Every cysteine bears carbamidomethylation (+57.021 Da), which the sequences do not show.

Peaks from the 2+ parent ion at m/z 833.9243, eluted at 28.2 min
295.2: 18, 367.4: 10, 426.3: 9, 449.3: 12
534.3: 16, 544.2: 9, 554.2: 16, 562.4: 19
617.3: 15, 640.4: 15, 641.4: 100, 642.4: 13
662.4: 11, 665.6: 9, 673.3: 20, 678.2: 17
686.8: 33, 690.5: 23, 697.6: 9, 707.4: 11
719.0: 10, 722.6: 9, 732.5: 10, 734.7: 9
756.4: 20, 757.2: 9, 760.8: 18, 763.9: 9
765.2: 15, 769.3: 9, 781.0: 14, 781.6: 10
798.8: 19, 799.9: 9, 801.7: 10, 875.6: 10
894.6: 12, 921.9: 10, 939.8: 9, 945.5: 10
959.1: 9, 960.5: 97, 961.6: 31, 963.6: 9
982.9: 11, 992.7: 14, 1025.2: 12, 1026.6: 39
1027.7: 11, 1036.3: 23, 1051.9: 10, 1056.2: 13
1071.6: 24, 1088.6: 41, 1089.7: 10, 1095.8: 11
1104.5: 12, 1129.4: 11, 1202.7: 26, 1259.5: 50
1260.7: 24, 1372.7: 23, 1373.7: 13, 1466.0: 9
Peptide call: FFLGNQFGDSQQLR[+10.0083] 99%
PTMs: a heavy SILAC label on R14 | Calculated mass: 1665.8139 Da | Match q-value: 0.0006 | Neutral mass: 1665.834 Da
Annotation:
  295.2 b2
  426.3 y3
  554.2 y4
  562.4 b5-NH3
  641.4 y5
  642.4 y5 iso1
  686.8 y12++
  690.5 b6-NH3
  707.4 b6
  756.4 y6
  757.2 y6 iso1
  960.5 y8
  961.6 y8 iso1
  1026.6 b9
  1027.7 b9 iso1
  1071.6 y9-NH3
  1088.6 y9
  1089.7 y9 iso1
  1202.7 y10
  1259.5 y11
  1260.7 y11 iso1
  1372.7 y12
  1373.7 y12 iso1

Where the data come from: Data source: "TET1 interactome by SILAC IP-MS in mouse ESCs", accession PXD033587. Taxonomy: Mus musculus. The peptides come from proteins digested with trypsin. The mass spectrometer used was LTQ Orbitrap Velos, with CID as the fragmentation method. Low-resolution MS/MS; allow 0.5 m/z on fragment masses.